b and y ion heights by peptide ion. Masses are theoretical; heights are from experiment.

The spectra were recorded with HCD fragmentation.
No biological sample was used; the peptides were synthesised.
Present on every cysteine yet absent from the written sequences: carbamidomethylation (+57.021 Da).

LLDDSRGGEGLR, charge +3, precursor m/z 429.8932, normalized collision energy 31
175.119	7	y1
227.175	5	b2
288.203	1	y2
342.202	1	b3
345.224	6	y3
372.709	1	y7²⁺
407.706	2	b8²⁺
416.225	82	y8²⁺
473.739	25	y9²⁺
500.738	1	b10²⁺
531.252	100	y10²⁺
587.794	69	y11²⁺
814.405	2	b8
1000.469	1	b10

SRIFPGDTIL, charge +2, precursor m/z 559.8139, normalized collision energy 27
132.102	14	y1
244.140	1	b2
245.186	9	y2
301.176	1	b5²⁺
357.224	1	b3
387.201	4	b7²⁺
437.725	33	b8²⁺
494.267	4	b9²⁺
504.293	22	b4
601.346	1	b5
615.335	9	y6
658.367	2	b6
773.394	18	b7
874.442	100	b8
987.526	23	b9

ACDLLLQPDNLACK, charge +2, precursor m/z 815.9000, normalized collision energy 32
147.113	3	y1
232.075	16	b2
307.143	17	y2
347.102	68	b3
378.181	15	y3
460.186	30	b4
473.227	1	y8²⁺
491.265	6	y4
573.270	19	b5
605.308	16	y5
686.354	6	b6
720.334	4	y6
814.413	2	b7
817.387	100	y7
945.446	11	y8
1058.530	32	y9
1171.614	14	y10
1284.698	2	y11
1399.725	4	y12

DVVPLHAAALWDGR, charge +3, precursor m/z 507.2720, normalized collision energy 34
175.119	30	y1
215.103	90	b2
232.140	66	y2
314.171	7	b3
347.167	15	y3
498.754	100	y9²⁺
533.247	31	y4
603.823	58	y11²⁺
646.331	17	y5
653.357	46	y12²⁺
661.367	5	b6
717.368	29	y6
788.405	55	y7
803.441	6	b8
859.442	69	y8
996.501	27	y9
1109.585	10	y10

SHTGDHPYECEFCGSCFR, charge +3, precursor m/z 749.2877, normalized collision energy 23
175.119	8	y1
225.098	67	b2
322.187	9	y2
326.146	12	b3
448.188	11	b8²⁺
467.189	7	y7²⁺
482.218	9	y3
512.710	21	b9²⁺
569.250	12	y4
592.725	17	b10²⁺
626.271	44	y5
635.253	40	b6
657.246	53	b11²⁺
730.780	45	b12²⁺
786.302	42	y6
806.305	73	y12²⁺
810.796	13	b13²⁺
882.823	8	b15²⁺
933.371	34	y7
960.859	27	y15²⁺
1011.382	100	y16²⁺
1062.413	10	y8
1222.444	15	y9
1351.486	14	y10

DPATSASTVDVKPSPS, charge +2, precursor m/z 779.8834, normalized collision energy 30
203.103	100	y2
213.087	50	b2
284.124	95	b3
290.135	9	y3
385.172	77	b4
387.187	48	y4
472.204	18	b5
515.282	65	y5
543.241	35	b6
614.351	51	y6
630.273	22	b7
722.370	6	y15²⁺
729.378	46	y7
731.321	9	b8
828.446	26	y8
830.389	8	b9
929.494	34	y9
945.416	10	b10
1016.526	70	y10
1044.484	11	b11
1087.563	43	y11
1174.595	67	y12
1275.643	37	y13
1346.680	10	y14

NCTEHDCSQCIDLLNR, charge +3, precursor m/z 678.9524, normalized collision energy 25
175.119	5	y1
275.081	17	b2
289.162	13	y2
372.224	2	y6²⁺
376.129	1	b3
402.246	20	y3
452.239	12	y7²⁺
459.147	2	b7²⁺
502.663	7	b8²⁺
515.330	26	y4
516.269	2	y8²⁺
559.785	2	y9²⁺
566.693	24	b9²⁺
630.357	100	y5
646.708	34	b10²⁺
703.250	2	b11²⁺
743.441	46	y6
757.257	4	b6
760.764	13	b12²⁺
765.843	6	y12²⁺
817.306	2	b13²⁺
830.364	4	y13²⁺
880.888	44	y14²⁺
903.472	53	y7
917.288	6	b7
960.904	6	y15²⁺
1004.320	12	b8
1031.530	4	y8
1118.562	2	y9
1132.378	17	b9
1292.409	6	b10

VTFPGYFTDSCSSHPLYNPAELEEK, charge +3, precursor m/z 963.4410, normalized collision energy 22
147.113	1	y1
201.123	21	b2
276.155	2	y2
348.192	8	b3
445.245	2	b4
502.266	2	b5
518.282	2	y4
647.325	7	y5
651.832	7	y11²⁺
665.329	13	b6
815.415	6	y7
929.457	2	y8
930.925	5	y16²⁺
988.439	8	y17²⁺
1038.963	21	y18²⁺
1092.521	2	y9
1112.497	35	y19²⁺
1194.028	15	y20²⁺
1222.539	17	y21²⁺
1271.066	100	y22²⁺
1302.658	11	y11
1344.600	9	y23²⁺

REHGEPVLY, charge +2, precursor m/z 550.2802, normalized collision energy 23
182.081	14	y1
286.151	1	b2
295.165	36	y2
305.141	2	b5²⁺
353.667	28	b6²⁺
403.201	100	b7²⁺
423.210	4	b3
459.743	85	b8²⁺
480.231	1	b4
491.286	14	y4
609.274	32	b5
620.329	1	y5
677.350	1	y6
706.327	1	b6
805.395	70	b7
814.409	1	y7
918.479	17	b8

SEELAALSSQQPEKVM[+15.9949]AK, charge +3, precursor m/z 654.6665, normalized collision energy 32
147.113	10	y1
217.082	100	b2
218.150	8	y2
346.124	84	b3
365.185	16	y3
409.726	3	y7²⁺
459.209	15	b4
464.254	8	y4
530.246	11	b5
537.784	5	y9²⁺
581.300	18	y10²⁺
592.349	9	y5
601.283	9	b6
624.816	57	y11²⁺
681.358	49	y12²⁺
714.367	3	b7
716.877	71	y13²⁺
721.391	8	y6
752.395	84	y14²⁺
808.937	31	y15²⁺
818.444	71	y7
873.459	27	y16²⁺
946.503	8	y8
1074.561	4	y9
1161.593	10	y10
1248.625	12	y11
1361.709	2	y12

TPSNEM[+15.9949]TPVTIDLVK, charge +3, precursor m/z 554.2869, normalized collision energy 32
147.113	36	y1
199.108	23	b2
246.181	17	y2
286.140	3	b3
294.192	2	y5²⁺
344.716	8	y6²⁺
359.265	21	y3
400.183	6	b4
442.776	5	y8²⁺
474.292	34	y4
529.225	13	b5
587.376	27	y5
676.261	3	b6
688.424	100	y6
777.308	2	b7
780.403	4	y14²⁺
787.492	35	y7
884.545	11	y8

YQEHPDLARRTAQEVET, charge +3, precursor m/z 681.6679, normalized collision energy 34
120.066	22	y1
292.129	37	b2
421.172	9	b3
558.231	9	b4
637.347	47	y11²⁺
694.860	9	y12²⁺
743.386	100	y13²⁺
770.310	6	b6
783.892	2	b13²⁺
811.916	60	y14²⁺
848.414	22	b14²⁺
876.437	86	y15²⁺
897.948	3	b15²⁺
933.464	3	y8
940.466	24	y16²⁺
962.469	5	b16²⁺
1273.686	3	y11